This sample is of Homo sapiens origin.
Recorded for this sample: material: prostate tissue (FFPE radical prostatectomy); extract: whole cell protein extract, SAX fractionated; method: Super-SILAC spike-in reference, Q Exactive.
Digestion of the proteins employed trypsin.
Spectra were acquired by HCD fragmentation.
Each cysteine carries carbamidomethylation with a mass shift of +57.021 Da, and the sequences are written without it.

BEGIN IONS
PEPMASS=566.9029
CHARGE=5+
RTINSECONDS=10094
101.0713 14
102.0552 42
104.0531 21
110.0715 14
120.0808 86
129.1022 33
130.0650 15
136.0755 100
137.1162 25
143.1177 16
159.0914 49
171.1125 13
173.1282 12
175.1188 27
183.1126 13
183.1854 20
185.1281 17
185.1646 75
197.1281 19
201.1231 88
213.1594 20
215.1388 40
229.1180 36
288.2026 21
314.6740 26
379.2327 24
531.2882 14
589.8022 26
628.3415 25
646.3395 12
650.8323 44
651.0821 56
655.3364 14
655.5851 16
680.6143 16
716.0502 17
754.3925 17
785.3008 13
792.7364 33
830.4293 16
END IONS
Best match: LVEIDN[+0.9840]GKQREFESRLADALQELR
Reliability: 70%
Alternative assignments: LVEIDNGKQ[+0.9840]REFESRLADALQELR (5%); LVEIDNGKQREFESRLADALQ[+0.9840]ELR (5%)
The fragments leave the site open.
Organism: Homo sapiens
Fragment assignments (best match): 101.0713 Q immonium, 102.0552 E immonium, 120.0808 F immonium, 175.1188 y1+, 185.1646 a2+, 213.1594 b2+, 288.2026 y2+, 716.0502 y18+++, 754.3925 y19+++, 792.7364 y20+++, 830.4293 y21+++